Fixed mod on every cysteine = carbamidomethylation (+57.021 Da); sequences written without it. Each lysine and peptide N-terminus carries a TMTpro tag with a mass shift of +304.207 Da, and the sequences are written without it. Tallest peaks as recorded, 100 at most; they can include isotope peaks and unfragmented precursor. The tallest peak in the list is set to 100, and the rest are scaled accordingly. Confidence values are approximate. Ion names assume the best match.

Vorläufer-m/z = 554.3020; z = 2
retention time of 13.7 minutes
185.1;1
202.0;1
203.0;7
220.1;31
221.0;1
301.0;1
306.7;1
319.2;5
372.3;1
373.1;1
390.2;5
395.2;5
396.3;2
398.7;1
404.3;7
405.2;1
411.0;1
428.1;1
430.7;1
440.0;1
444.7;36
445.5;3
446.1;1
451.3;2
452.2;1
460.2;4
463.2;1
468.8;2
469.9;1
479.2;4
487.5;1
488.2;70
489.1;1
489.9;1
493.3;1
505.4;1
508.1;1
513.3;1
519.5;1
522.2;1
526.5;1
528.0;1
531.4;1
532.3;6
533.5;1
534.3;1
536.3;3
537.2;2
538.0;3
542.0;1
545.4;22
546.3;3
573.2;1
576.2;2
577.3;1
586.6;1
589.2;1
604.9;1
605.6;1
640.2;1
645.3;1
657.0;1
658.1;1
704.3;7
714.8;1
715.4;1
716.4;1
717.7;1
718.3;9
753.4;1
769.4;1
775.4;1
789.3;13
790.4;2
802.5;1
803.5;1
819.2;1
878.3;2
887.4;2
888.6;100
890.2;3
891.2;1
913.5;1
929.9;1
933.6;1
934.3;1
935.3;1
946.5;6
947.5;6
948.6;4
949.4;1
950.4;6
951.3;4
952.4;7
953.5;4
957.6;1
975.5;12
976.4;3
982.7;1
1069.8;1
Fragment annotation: 203.0 -> y2-NH3 | 220.1 -> y2 | 319.2 -> y3 | 390.2 -> y4 | 404.3 -> b1 | 405.2 -> b1 isotope | 532.3 -> b2 | 533.5 -> b2 isotope | 545.4 -> parent-H2O++ | 704.3 -> y7 | 718.3 -> b4 | 789.3 -> b5 | 790.4 -> b5 isotope | 888.6 -> b6 | 975.5 -> b7 | 976.4 -> b7 isotope
Assignment: VQGEAVSN (very high, 99%)
Mods: only the fixed ones | Elemental formula: C40[13C]7H79N11[15N]2O17 | Cleavages seen: 6 of 7 | Species: Mus musculus | Order taken from the database: G3-E4

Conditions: Organism(s): Mus musculus. Sample conditions: material: liver; mixed channels: liver from 8 mouse strains (129S1/SvImJ, A/J, C57BL/6J, CAST/EiJ, NOD/ShiLtJ, NZO/HlLtJ, PWK/PhJ, WSB/EiJ). Enzyme: trypsin. Acquisition: CID on Orbitrap Eclipse. Expect fragment mass errors of up to 0.5 m/z.